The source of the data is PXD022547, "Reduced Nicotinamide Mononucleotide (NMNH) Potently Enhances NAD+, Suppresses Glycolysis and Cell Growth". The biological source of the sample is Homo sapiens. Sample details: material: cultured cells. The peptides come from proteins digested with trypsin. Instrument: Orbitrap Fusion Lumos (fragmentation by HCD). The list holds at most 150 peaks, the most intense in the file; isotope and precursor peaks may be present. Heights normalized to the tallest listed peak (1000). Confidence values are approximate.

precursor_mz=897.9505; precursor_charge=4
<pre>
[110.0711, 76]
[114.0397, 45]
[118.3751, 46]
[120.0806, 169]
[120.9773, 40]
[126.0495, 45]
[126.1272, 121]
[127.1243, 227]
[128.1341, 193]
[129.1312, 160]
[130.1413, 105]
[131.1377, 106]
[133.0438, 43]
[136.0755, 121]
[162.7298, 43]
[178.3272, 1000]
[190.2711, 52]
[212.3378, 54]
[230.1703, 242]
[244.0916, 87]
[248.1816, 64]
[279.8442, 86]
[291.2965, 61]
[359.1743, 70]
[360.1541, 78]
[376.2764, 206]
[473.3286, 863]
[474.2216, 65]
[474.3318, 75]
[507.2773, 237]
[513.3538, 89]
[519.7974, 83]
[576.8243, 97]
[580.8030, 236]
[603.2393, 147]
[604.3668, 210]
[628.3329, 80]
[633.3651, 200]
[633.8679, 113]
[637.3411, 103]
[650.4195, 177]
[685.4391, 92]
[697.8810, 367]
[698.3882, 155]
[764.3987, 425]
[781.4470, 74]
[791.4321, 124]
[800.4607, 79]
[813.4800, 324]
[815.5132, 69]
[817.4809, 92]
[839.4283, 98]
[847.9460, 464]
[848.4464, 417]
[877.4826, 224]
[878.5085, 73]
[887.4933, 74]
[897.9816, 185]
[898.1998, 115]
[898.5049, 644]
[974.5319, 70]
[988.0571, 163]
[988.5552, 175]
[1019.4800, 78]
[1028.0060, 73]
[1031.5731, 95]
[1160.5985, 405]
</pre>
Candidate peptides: {"[TMT6plex]-VLAHYPQNIEWNPFDQDAVNMLC[Carbamidomethyl]MPK[TMT6plex]": 0.99}
PTMs: a TMT 6/10/11-plex tag on the N-terminus, carbamidomethylation on C23 and a TMT 6/10/11-plex tag on K26 | Theoretical neutral mass: 3587.7769 Da | Matched intensity: 57% | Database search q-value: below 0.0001 | From protein: DENN domain-containing protein 5B (DENND5B, Q6ZUT9) | Species: Homo sapiens
Peak annotations:
imm. H	110.0711
imm. F	120.0806
reporter ion	126.1272
reporter ion	127.1243
reporter ion	128.1341
reporter ion	129.1312
reporter ion	130.1413
reporter ion	131.1377
imm. C(cam)	133.0438
imm. Y	136.0755
cleaved tag	230.1703
int(DQ)	244.0916
int(NML)	359.1743
int(PFD)	360.1541
y1	376.2764
y2	473.3286
y2 isotope	474.3318
b3	513.3538
b7++	519.7974
b8++	576.8243
int(PFDQD)	603.2393
y3	604.3668
b9++	633.3651
b9++ isotope	633.8679
b4	650.4195
b10++	697.8810
b10++ isotope	698.3882
y4	764.3987
b5	813.4800
b12-NH3++	839.4283
b12++	847.9460
b12++ isotope	848.4464
y5	877.4826